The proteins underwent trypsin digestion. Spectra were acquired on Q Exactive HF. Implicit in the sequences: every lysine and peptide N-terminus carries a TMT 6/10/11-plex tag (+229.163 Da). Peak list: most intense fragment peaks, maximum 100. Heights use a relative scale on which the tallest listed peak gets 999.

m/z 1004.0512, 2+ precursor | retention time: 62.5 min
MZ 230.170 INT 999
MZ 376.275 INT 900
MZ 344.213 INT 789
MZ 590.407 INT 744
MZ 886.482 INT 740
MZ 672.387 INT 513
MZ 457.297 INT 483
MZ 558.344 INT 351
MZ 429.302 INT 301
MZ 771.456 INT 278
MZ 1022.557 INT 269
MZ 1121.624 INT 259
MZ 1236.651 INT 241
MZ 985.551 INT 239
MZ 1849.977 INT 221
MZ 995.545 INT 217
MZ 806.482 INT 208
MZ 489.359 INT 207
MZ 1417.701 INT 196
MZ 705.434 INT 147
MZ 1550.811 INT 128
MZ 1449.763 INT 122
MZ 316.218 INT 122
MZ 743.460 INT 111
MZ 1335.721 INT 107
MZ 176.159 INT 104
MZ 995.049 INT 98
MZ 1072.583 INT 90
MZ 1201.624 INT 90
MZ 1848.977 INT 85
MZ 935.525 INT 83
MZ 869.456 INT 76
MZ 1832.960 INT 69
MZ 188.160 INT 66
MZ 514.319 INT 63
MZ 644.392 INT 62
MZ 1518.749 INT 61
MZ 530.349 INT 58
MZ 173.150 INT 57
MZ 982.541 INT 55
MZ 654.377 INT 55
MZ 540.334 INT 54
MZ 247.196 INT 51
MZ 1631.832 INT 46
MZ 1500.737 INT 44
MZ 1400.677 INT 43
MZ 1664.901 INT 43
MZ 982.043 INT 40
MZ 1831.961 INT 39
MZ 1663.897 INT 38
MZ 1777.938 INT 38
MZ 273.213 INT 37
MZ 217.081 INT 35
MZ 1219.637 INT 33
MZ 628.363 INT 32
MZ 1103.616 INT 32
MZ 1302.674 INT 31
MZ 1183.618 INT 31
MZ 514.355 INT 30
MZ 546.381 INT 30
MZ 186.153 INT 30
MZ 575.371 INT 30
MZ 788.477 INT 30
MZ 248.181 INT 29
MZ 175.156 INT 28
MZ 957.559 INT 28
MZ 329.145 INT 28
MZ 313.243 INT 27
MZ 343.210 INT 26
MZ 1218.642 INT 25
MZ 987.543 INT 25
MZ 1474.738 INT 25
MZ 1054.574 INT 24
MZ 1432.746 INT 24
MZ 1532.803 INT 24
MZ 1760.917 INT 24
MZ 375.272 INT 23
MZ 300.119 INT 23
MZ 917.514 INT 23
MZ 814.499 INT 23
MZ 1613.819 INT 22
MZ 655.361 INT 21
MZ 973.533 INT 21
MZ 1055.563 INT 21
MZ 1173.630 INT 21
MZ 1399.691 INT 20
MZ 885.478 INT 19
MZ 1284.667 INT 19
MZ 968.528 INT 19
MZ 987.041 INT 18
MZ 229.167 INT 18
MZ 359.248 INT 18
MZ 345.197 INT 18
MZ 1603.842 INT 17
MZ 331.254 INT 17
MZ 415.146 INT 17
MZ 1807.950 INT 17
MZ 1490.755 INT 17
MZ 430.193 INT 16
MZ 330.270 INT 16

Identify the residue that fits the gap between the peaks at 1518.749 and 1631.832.
The two peaks differ by 113.083; this matches leucine or isoleucine (L/I), residue mass 113.084.

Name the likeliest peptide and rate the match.
1. NLTNVDVSETDTIK (99%)

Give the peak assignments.
internal SE (217.081); cleaved tag (230.170); a1 (316.218); internal NVD (329.145); b1 (344.213); y1-NH3 (359.248); y1 (376.275); a2 (429.302); internal TNVD (430.193); b2 (457.297); y2 (489.359); a3 (530.349); b3-H2O (540.334); b3 (558.344); y3 (590.407); a4 (644.392); b4-H2O (654.377); b4-NH3 (655.361); b4 (672.387); y4 (705.434); a5 (743.460); b5 (771.456); y5-H2O (788.477); y5 (806.482); b6-NH3 (869.456); b6 (886.482); y6-H2O (917.514); y6 (935.525); a7 (957.559); b7-NH3 (968.528); b7 (985.551); p-H2O++ (995.049); p-NH3++ (995.545); y7 (1022.557); b8-H2O (1054.574); b8-NH3 (1055.563); b8 (1072.583); y8-H2O (1103.616); y8 (1121.624); a9 (1173.630); b9-H2O (1183.618); b9 (1201.624); y9-H2O (1218.642); y9-H2O isotope (1219.637); y9 (1236.651); b10-H2O (1284.667); b10 (1302.674); y10 (1335.721); b11-H2O (1399.691); b11-NH3 (1400.677); b11 (1417.701); y11-NH3 (1432.746); y11 (1449.763); a12 (1490.755); b12-H2O (1500.737); b12 (1518.749); y12-H2O (1532.803); y12 (1550.811); a13 (1603.842); b13-H2O (1613.819); b13 (1631.832); y13 (1663.897); y13 isotope (1664.901)

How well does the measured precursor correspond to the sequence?
The calculated m/z equals 1004.0541; accordingly, the error equals -2.9 ppm.

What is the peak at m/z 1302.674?
The signal at m/z 1302.674 corresponds to b10, namely the first 10 residues (NLTNVDVSET), charge 1+.

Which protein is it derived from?
Titin (TTN, A0A5F5PKC5), residues 13358 to 13371.

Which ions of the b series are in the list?
b1, b2, b3, b4, b5, b6, b7, b8, b9, b10, b11, b12 and b13.